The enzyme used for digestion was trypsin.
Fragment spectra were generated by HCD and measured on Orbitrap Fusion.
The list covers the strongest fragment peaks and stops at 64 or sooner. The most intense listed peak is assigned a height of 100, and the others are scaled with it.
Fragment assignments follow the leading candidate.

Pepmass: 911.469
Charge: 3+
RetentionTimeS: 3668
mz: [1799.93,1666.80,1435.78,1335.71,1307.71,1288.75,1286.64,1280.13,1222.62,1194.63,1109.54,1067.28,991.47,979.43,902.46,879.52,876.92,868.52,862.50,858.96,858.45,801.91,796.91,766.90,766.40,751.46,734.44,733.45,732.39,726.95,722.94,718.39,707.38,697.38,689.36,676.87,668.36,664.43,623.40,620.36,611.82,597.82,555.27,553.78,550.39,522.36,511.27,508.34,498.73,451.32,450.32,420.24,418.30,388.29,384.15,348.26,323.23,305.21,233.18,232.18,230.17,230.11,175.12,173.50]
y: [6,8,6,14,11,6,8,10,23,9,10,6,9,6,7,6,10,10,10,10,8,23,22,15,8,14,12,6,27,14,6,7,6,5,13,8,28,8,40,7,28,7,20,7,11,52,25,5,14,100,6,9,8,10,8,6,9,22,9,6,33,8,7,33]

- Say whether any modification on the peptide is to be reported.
  Yes, report a TMTpro tag on the N-terminus, carbamidomethylation on C4, carbamidomethylation on C11 and a TMTpro tag on K17.

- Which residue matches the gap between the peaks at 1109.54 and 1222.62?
  The separation is 113.08, consistent with leucine or isoleucine (L/I) at residue mass 113.08.

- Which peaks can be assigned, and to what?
  451.32 y1
522.36 y2
623.40 y3
668.36 b8²⁺
611.82 b7²⁺
732.39 b9²⁺
1222.62 b7
796.91 b10²⁺
305.21 cleaved tag
555.27 b6²⁺
1335.71 b8
751.46 y4
498.73 b5²⁺
734.44 y4-NH3
1307.71 a8
876.92 b11²⁺
862.50 y5-NH3
1109.54 b6
991.47 b13²⁺
1194.63 a7
230.11 TQ internal
879.52 y5
707.38 b3
979.43 b5-NH3
733.45 y4-H2O

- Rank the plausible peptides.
  [TMTpro]-MRDC[Carbamidomethyl]ELLLQEC[Carbamidomethyl]TQQTAK[TMTpro]
Certainty: 99%